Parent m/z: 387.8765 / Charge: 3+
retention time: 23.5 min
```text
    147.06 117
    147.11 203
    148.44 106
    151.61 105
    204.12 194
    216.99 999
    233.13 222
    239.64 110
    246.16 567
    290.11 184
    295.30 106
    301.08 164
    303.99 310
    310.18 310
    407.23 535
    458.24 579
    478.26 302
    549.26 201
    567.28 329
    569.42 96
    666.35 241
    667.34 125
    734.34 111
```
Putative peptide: EEKPTVAPYK
Est. probability: 90%
PTMs: none; Chemical formula: C53H84N12O17; Calculated mass: 1160.6077 Da; Error: -0.1 ppm; Matched intensity: 36%; Cleavages seen: 4 of 9; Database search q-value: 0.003; Protein: Reticulon (rtn4a, Q4G5W2); Location: 119-128; Organism: Danio rerio; Measured neutral mass: 1160.608 Da; Order not fixed by the main ion series: E1-V6
What each peak is: y1 (147.11); y3 2+ (204.12); y4 2+ (239.64); y2 (310.18); y3 (407.23); y4 (478.26); b5-H2O (567.28); b6-H2O (666.35)

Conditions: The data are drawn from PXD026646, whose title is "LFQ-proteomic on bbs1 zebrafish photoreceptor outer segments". Sample source (organism): Danio rerio. Sample conditions: material: photoreceptor outer segments (retina); genotype: wild type sibling; time: adult, 5 months; extract: sucrose gradient enriched outer segments. Digestion was done with trypsin. Mass spectrometer: Q Exactive HF. Fragmentation method: HCD.